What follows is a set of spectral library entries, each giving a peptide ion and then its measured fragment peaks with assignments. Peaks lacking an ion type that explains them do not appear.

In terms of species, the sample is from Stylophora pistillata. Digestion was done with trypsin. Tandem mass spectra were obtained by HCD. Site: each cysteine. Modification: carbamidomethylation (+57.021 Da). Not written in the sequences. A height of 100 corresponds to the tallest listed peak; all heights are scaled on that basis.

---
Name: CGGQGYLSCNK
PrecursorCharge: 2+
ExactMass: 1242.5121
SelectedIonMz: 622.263
ms2:
  - mz: 841.386
    intensity: 100
    assignment: "y7"
  - mz: 508.218
    intensity: 80
    assignment: "y4"
  - mz: 275.080
    intensity: 55
    assignment: "b3"
  - mz: 218.059
    intensity: 48
    assignment: "b2"
  - mz: 133.043
    intensity: 35
    assignment: "a1"
  - mz: 421.185
    intensity: 31
    assignment: "y3"
  - mz: 1026.468
    intensity: 30
    assignment: "y9"
  - mz: 1083.488
    intensity: 25
    assignment: "y10"
  - mz: 129.102
    intensity: 22
    assignment: "y1-H2O"
  - mz: 784.364
    intensity: 22
    assignment: "y6"
  - mz: 261.155
    intensity: 21
    assignment: "y2"
  - mz: 952.418
    intensity: 18
    assignment: "y8-NH3"
  - mz: 403.136
    intensity: 16
    assignment: "b4"
  - mz: 443.133
    intensity: 16
    assignment: "b5-NH3"
  - mz: 190.066
    intensity: 13
    assignment: "a2"
  - mz: 147.113
    intensity: 12
    assignment: "y1"
  - mz: 969.444
    intensity: 9
    assignment: "y8"
  - mz: 186.087
    intensity: 9
    assignment: "internal GQ"
  - mz: 248.070
    intensity: 9
    assignment: "internal SC"
  - mz: 404.159
    intensity: 9
    assignment: "y3-NH3"
  - mz: 386.113
    intensity: 9
    assignment: "b4-NH3"
  - mz: 244.130
    intensity: 7
    assignment: "y2-NH3"
  - mz: 1009.440
    intensity: 7
    assignment: "y9-NH3"
  - mz: 606.197
    intensity: 7
    assignment: "b6-NH3"
  - mz: 718.301
    intensity: 7
    assignment: "b7-H2O"
  - mz: 385.126
    intensity: 7
    assignment: "b4-H2O"
  - mz: 136.076
    intensity: 6
    assignment: "Y immonium"
  - mz: 824.366
    intensity: 5
    assignment: "y7-NH3"
  - mz: 1066.461
    intensity: 4
    assignment: "y10-NH3"
  - mz: 243.108
    intensity: 4
    assignment: "internal GGQ"
  - mz: 361.151
    intensity: 3
    assignment: "internal LSC"
  - mz: 130.087
    intensity: 3
    assignment: "y1-NH3"
  - mz: 823.371
    intensity: 3
    assignment: "y7-H2O"
  - mz: 460.165
    intensity: 3
    assignment: "b5"
  - mz: 375.146
    intensity: 3
    assignment: "a4"
  - mz: 334.175
    intensity: 2
    assignment: "internal GYL"
  - mz: 604.270
    intensity: 2
    assignment: "y5-NH3"
  - mz: 300.130
    intensity: 2
    assignment: "internal GGQG"
  - mz: 230.059
    intensity: 2
    assignment: "internal SC-H2O"
Reliability: almost certain

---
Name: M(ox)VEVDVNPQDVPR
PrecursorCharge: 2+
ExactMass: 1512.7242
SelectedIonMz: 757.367
ms2:
  - mz: 219.116
    intensity: 100
    assignment: "a2"
  - mz: 1039.517
    intensity: 77
    assignment: "y9"
  - mz: 247.110
    intensity: 77
    assignment: "b2"
  - mz: 376.153
    intensity: 69
    assignment: "b3"
  - mz: 1138.587
    intensity: 69
    assignment: "y10"
  - mz: 711.378
    intensity: 66
    assignment: "y6"
  - mz: 1267.625
    intensity: 66
    assignment: "y11"
  - mz: 825.420
    intensity: 64
    assignment: "y7"
  - mz: 924.492
    intensity: 38
    assignment: "y8"
  - mz: 175.119
    intensity: 37
    assignment: "y1"
  - mz: 272.171
    intensity: 34
    assignment: "y2"
  - mz: 371.238
    intensity: 33
    assignment: "y3"
  - mz: 183.113
    intensity: 20
    assignment: "b2-CH4SO"
  - mz: 590.255
    intensity: 16
    assignment: "b5"
  - mz: 739.356
    intensity: 15
    assignment: "b7-CH4SO"
  - mz: 475.219
    intensity: 14
    assignment: "b4"
  - mz: 312.157
    intensity: 13
    assignment: "b3-CH4SO"
Reliability: almost certain

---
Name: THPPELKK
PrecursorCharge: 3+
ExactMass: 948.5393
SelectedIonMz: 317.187
ms2:
  - mz: 129.103
    intensity: 100
    assignment: "y1-H2O"
  - mz: 239.114
    intensity: 62
    assignment: "b2"
  - mz: 356.224
    intensity: 62
    assignment: "y6²⁺"
  - mz: 614.388
    intensity: 56
    assignment: "y5"
  - mz: 433.219
    intensity: 38
    assignment: "b4"
  - mz: 147.113
    intensity: 36
    assignment: "y1"
  - mz: 130.086
    intensity: 25
    assignment: "y1-NH3"
  - mz: 194.649
    intensity: 23
    assignment: "y3²⁺"
  - mz: 324.155
    intensity: 21
    assignment: "internal PPE"
  - mz: 347.218
    intensity: 21
    assignment: "y6-H2O²⁺"
  - mz: 565.333
    intensity: 20
    assignment: "internal PPELK"
  - mz: 275.208
    intensity: 20
    assignment: "y2"
  - mz: 336.167
    intensity: 18
    assignment: "b3"
  - mz: 242.186
    intensity: 18
    assignment: "internal LK"
  - mz: 307.697
    intensity: 16
    assignment: "y5²⁺"
  - mz: 388.292
    intensity: 16
    assignment: "y3"
  - mz: 211.119
    intensity: 14
    assignment: "a2"
  - mz: 340.188
    intensity: 14
    assignment: "internal PEL"
  - mz: 227.103
    intensity: 8
    assignment: "internal PE"
  - mz: 517.336
    intensity: 7
    assignment: "y4"
  - mz: 405.224
    intensity: 7
    assignment: "a4"
  - mz: 499.324
    intensity: 7
    assignment: "y4-H2O"
  - mz: 221.102
    intensity: 6
    assignment: "b2-H2O"
  - mz: 415.209
    intensity: 5
    assignment: "b4-H2O"
  - mz: 437.239
    intensity: 4
    assignment: "internal PPEL"
Reliability: almost certain

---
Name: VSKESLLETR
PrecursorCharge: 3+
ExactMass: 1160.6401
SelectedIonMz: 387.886
ms2:
  - mz: 518.293
    intensity: 100
    assignment: "y4"
  - mz: 405.209
    intensity: 99
    assignment: "y3"
  - mz: 276.167
    intensity: 99
    assignment: "y2"
  - mz: 175.119
    intensity: 67
    assignment: "y1"
  - mz: 847.451
    intensity: 67
    assignment: "y7"
  - mz: 718.407
    intensity: 42
    assignment: "y6"
  - mz: 531.793
    intensity: 40
    assignment: "y9²⁺"
  - mz: 644.364
    intensity: 27
    assignment: "b6"
  - mz: 626.345
    intensity: 17
    assignment: "b6-H2O"
  - mz: 158.092
    intensity: 16
    assignment: "y1-NH3"
  - mz: 345.175
    intensity: 16
    assignment: "internal SKE"
  - mz: 829.438
    intensity: 14
    assignment: "y7-H2O"
  - mz: 159.112
    intensity: 13
    assignment: "a2"
  - mz: 327.164
    intensity: 6
    assignment: "internal SKE-H2O"
  - mz: 259.140
    intensity: 6
    assignment: "y2-NH3"
  - mz: 259.650
    intensity: 6
    assignment: "y4²⁺"
  - mz: 458.262
    intensity: 6
    assignment: "internal KESL"
  - mz: 187.107
    intensity: 6
    assignment: "b2"
  - mz: 500.280
    intensity: 5
    assignment: "y4-H2O"
Reliability: almost certain

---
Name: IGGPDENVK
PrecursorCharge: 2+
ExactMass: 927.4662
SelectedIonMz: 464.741
ms2:
  - mz: 815.389
    intensity: 100
    assignment: "y8"
  - mz: 129.102
    intensity: 60
    assignment: "y1-H2O"
  - mz: 758.366
    intensity: 28
    assignment: "y7"
  - mz: 351.176
    intensity: 24
    assignment: "y6²⁺"
  - mz: 171.113
    intensity: 19
    assignment: "b2"
  - mz: 147.113
    intensity: 18
    assignment: "y1"
  - mz: 604.295
    intensity: 15
    assignment: "y5"
  - mz: 701.344
    intensity: 12
    assignment: "y6"
  - mz: 130.086
    intensity: 11
    assignment: "y1-NH3"
  - mz: 143.118
    intensity: 11
    assignment: "a2"
  - mz: 489.266
    intensity: 10
    assignment: "y4"
  - mz: 379.687
    intensity: 9
    assignment: "y7²⁺"
  - mz: 127.086
    intensity: 6
    assignment: "internal GP-CO"
  - mz: 228.134
    intensity: 6
    assignment: "b3"
  - mz: 360.225
    intensity: 6
    assignment: "y3"
  - mz: 213.086
    intensity: 5
    assignment: "internal PD"
  - mz: 155.081
    intensity: 5
    assignment: "internal GP"
  - mz: 471.254
    intensity: 3
    assignment: "y4-H2O"
  - mz: 185.092
    intensity: 3
    assignment: "internal PD-CO"
  - mz: 798.362
    intensity: 3
    assignment: "y8-NH3"
  - mz: 246.181
    intensity: 3
    assignment: "y2"
  - mz: 244.092
    intensity: 3
    assignment: "internal EN"
  - mz: 270.109
    intensity: 3
    assignment: "internal GPD"
  - mz: 456.172
    intensity: 2
    assignment: "internal PDEN"
  - mz: 797.378
    intensity: 2
    assignment: "y8-H2O"
  - mz: 200.139
    intensity: 2
    assignment: "a3"
  - mz: 343.200
    intensity: 1
    assignment: "y3-NH3"
  - mz: 342.129
    intensity: 1
    assignment: "internal PDE"
Reliability: almost certain

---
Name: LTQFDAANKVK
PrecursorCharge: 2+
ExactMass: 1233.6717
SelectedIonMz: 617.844
ms2:
  - mz: 892.489
    intensity: 100
    assignment: "y8"
  - mz: 745.421
    intensity: 60
    assignment: "y7"
  - mz: 502.265
    intensity: 52
    assignment: "y9-NH3²⁺"
  - mz: 501.772
    intensity: 46
    assignment: "y9-H2O²⁺"
  - mz: 129.102
    intensity: 46
    assignment: "y1-H2O"
  - mz: 561.301
    intensity: 40
    assignment: "y10²⁺"
  - mz: 187.144
    intensity: 37
    assignment: "a2"
  - mz: 1020.548
    intensity: 37
    assignment: "y9"
  - mz: 630.395
    intensity: 34
    assignment: "y6"
  - mz: 147.113
    intensity: 31
    assignment: "y1"
  - mz: 1003.522
    intensity: 28
    assignment: "y9-NH3"
  - mz: 325.187
    intensity: 28
    assignment: "b3-H2O"
  - mz: 215.139
    intensity: 27
    assignment: "b2"
  - mz: 197.128
    intensity: 22
    assignment: "b2-H2O"
  - mz: 230.112
    intensity: 20
    assignment: "internal TQ"
  - mz: 510.780
    intensity: 18
    assignment: "y9²⁺"
  - mz: 559.356
    intensity: 14
    assignment: "y5"
  - mz: 608.834
    intensity: 14
    assignment: "precursor-H2O²⁺"
  - mz: 130.086
    intensity: 14
    assignment: "y1-NH3"
  - mz: 246.181
    intensity: 12
    assignment: "y2"
  - mz: 488.322
    intensity: 12
    assignment: "y4"
  - mz: 1121.593
    intensity: 12
    assignment: "y10"
  - mz: 374.276
    intensity: 8
    assignment: "y3"
  - mz: 212.102
    intensity: 7
    assignment: "internal TQ-H2O"
  - mz: 243.144
    intensity: 7
    assignment: "internal NK"
  - mz: 343.197
    intensity: 7
    assignment: "b3"
  - mz: 1088.566
    intensity: 6
    assignment: "b10"
  - mz: 120.081
    intensity: 6
    assignment: "F immonium"
  - mz: 729.362
    intensity: 5
    assignment: "b7-H2O"
  - mz: 1002.531
    intensity: 5
    assignment: "y9-H2O"
  - mz: 187.071
    intensity: 5
    assignment: "internal DA"
  - mz: 552.290
    intensity: 4
    assignment: "y10-H2O²⁺"
  - mz: 446.746
    intensity: 4
    assignment: "y8²⁺"
Reliability: almost certain